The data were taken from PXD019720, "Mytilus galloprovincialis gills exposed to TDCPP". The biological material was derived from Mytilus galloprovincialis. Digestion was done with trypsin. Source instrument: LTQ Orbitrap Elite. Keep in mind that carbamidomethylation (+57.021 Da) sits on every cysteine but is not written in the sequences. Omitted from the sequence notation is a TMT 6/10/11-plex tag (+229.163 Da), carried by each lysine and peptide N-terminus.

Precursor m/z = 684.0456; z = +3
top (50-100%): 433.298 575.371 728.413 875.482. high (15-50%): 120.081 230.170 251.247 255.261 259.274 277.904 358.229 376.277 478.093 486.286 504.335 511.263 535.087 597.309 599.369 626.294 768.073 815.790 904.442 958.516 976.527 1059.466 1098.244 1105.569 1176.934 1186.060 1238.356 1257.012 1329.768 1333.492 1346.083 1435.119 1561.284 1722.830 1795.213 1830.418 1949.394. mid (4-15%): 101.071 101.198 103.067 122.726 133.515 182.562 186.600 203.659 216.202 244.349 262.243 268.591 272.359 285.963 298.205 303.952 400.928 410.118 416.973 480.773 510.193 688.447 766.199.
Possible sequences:
1) QQIEFTEEQIAAGK 99%
Precursor error: +0.1 ppm
Bond coverage: 12 of 13
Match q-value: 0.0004
Species: Mytilus galloprovincialis
Measured neutral mass: 2049.115 Da
Stretches of unproven order: E8-Q9
Fragment matches: 376.277 [y1+], 433.298 [y2+], 504.335 [y3+], 575.371 [y4+], 688.447 [y5+], 358.229 [b1+], 486.286 [b2+], 599.369 [b3+], 728.413 [b4+], 875.482 [b5+], 976.527 [b6+], 1105.569 [b7+], 958.516 [b6-H2O+], 101.071 [Q immonium], 120.081 [F immonium], 230.170 [whole tag]